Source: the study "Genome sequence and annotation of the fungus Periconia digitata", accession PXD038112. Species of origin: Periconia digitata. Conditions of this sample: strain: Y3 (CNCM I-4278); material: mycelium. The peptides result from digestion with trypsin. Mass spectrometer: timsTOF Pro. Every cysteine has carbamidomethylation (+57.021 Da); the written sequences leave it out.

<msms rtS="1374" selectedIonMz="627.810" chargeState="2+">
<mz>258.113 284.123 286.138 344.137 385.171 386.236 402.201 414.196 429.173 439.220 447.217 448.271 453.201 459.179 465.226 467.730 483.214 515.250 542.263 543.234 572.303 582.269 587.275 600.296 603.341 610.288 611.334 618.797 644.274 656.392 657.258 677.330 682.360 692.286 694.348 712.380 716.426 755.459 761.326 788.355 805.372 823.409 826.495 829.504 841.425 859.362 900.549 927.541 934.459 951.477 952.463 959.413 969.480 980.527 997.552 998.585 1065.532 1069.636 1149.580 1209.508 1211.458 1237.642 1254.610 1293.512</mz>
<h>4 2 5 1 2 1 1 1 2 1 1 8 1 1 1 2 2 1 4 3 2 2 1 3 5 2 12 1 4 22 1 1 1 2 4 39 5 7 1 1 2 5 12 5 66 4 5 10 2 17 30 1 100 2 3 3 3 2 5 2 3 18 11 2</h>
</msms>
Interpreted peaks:
286.138,b3
414.196,b4
448.271,y4
543.234,b5
611.334,y5
618.797,precursor-H2O++
644.274,b6
712.380,y6
823.409,y7-H2O
841.425,y7
951.477,y8-H2O
952.463,y8-NH3
969.480,y8
1065.532,y9-NH3
1254.610,precursor
Likeliest peptide: DGIQETYTSLK (very high)
Molecular formula: C54H87N13O21 | Calculated mass: 1253.6139 Da | Intensity explained: 64% | Bond coverage: 5 of 10 | Protein's organism: Periconia digitata
Probable co-eluting peptide: GEAATAVPALVEK (2+, m/z 628.34): b7 600.296, y6 656.392, y7 755.459, y8 826.495, y9 927.541, b11 980.527, y10 998.585